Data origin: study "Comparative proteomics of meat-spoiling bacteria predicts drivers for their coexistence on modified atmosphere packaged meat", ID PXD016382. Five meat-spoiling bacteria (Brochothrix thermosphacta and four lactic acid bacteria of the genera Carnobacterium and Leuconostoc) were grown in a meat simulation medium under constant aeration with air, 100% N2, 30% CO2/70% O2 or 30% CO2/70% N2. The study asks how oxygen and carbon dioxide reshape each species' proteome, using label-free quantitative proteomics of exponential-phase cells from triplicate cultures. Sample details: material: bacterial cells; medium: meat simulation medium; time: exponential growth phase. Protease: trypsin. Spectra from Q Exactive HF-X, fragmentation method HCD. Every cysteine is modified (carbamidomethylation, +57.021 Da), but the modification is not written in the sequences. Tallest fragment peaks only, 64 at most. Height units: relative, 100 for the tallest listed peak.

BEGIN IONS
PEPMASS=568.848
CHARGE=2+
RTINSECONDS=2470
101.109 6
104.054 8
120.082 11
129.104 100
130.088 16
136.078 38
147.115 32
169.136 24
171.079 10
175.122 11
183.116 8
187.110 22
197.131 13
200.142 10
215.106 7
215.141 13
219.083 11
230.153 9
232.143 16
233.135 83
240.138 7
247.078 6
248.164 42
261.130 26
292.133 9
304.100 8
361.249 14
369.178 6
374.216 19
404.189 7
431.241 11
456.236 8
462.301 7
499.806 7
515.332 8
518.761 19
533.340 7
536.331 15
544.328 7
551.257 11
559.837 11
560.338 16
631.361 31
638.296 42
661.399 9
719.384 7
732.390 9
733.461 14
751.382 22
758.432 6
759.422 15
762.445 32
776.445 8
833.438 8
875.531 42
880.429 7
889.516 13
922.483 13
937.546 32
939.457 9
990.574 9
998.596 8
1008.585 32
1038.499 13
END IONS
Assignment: KAGFGTLTLTK, firm, 99%
Modifications: none; Elemental formula: C52H89N13O15; Share of listed intensity explained: 34%; Cleavages seen: 7 of 10; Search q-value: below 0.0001; Neutral mass: 1135.681 Da; Residues the ladder does not order: G3-F4, G5-L7
Peak annotations: a1+ 101.109, Imm-F 120.082, y1-H2O+ 129.104, y1-NH3+ 130.088, y1+ 147.115, b2-NH3+ 183.116, b2+ 200.142, y2-H2O+ 230.153, b3-NH3+ 240.138, y2+ 248.164, y3+ 361.249, y4+ 462.301, precursor-H2O++ 559.837, y7+ 733.461, b8-H2O+ 758.432, b8+ 776.445, y9+ 937.546, b10+ 990.574, y10+ 1008.585
Probable second peptide in the scan: M[+15.9949]ILTQTALTK/2 at m/z 568.33, with b2+ 261.130, b3+ 374.216, y5+ 533.340, y6+ 661.399, y7+ 762.445, y8+ 875.531